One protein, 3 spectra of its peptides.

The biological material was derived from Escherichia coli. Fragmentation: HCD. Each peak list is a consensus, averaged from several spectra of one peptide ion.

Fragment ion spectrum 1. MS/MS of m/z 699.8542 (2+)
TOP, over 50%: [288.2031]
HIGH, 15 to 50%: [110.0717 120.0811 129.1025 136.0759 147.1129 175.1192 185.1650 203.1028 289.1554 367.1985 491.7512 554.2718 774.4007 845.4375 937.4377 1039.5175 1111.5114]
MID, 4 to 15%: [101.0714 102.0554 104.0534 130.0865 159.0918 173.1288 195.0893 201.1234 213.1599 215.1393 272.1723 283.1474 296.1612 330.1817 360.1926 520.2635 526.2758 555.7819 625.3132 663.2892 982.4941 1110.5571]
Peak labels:
102.06 E immonium
110.07 H immonium
120.08 F immonium
175.12 y1
195.09 int(GH)
288.20 y2
289.16 b2
360.19 b3
491.75 y8 2+
520.26 y9 2+
526.28 a5
554.27 b5
555.78 y10 2+
625.31 b6
774.40 y6
845.44 y7
982.49 y8
1039.52 y9
1110.56 y10
1111.51 b10
Peptide candidates:
  [Formyl]-FLAGHAEELDLR, probability 0.99

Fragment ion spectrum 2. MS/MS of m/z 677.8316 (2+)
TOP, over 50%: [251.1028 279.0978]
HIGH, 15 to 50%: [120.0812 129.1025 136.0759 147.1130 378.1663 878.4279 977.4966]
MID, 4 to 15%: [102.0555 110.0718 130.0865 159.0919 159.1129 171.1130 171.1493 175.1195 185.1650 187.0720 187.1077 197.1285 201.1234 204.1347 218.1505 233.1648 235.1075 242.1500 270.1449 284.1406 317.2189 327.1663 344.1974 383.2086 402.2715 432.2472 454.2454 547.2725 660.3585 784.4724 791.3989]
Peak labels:
129.10 y1-H2O
130.09 y1-NH3
136.08 Y immonium
147.11 y1
171.11 int(LG)
187.11 y2-NH3
204.13 y2
251.10 a2
279.10 b2
317.22 y3
378.17 b3
432.25 y4
547.27 y5
660.36 y6
791.40 y7
878.43 y8
977.50 y9
Peptide candidates:
  DYVVSMLDS[Formyl]LGK, probability 0.99

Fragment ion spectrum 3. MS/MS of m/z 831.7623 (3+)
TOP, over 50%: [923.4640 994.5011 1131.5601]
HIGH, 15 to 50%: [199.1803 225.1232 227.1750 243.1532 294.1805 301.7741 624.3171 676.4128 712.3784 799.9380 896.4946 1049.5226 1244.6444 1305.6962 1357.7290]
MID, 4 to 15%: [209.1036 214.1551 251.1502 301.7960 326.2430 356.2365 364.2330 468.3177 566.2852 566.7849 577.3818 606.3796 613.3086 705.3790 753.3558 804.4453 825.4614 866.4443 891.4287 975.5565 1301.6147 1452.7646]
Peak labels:
199.18 int(II-CO)
209.10 int(HA)
227.18 int(II)
251.15 int(IH)
294.18 y2
364.23 int(IIH)
468.32 int(IQII)
566.29 y10 2+
566.78 y10 2+ isotope
624.32 y5
753.36 y6
799.94 y14 2+
866.44 y7
923.46 y8
994.50 y9
1131.56 y10
1244.64 y11
1357.73 y12
Peptide candidates:
  LFNKT[Phospho]PNIQIIHAGLEC[Carbamidomethyl]GLFK, probability 0.99

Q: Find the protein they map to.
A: Cytosol non-specific dipeptidase (pepD, P15288).

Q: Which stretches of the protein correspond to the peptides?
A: FLAGHAEELDLR (234-245), DYVVSMLDSLGK (373-384), LFNKTPNIQIIHAGLECGLFK (418-438).

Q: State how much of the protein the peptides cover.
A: The protein has 485 residues and they cover 45 of them (9%).